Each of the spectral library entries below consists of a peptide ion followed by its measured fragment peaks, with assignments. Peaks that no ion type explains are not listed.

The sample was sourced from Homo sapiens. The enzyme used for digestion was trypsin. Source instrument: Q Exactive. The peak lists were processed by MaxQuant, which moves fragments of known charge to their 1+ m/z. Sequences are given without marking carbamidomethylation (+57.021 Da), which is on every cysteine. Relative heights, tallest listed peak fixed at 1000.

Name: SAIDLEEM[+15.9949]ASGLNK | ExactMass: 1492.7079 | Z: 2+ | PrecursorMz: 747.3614
# m/z,rel_int,Ion
1222.572,310,y11
1158.571,358,y11-CH4SO
994.460,336,y9
865.412,335,y8
801.421,258,y8-CH4SO
589.333,273,y6
518.304,478,y5
431.264,238,y4
387.192,271,b4
261.157,331,y2
159.078,476,b2
147.114,363,y1
131.082,334,a2
130.087,225,y1-NH3
129.103,1000,y1-H2O
END
Chance of being right: 99%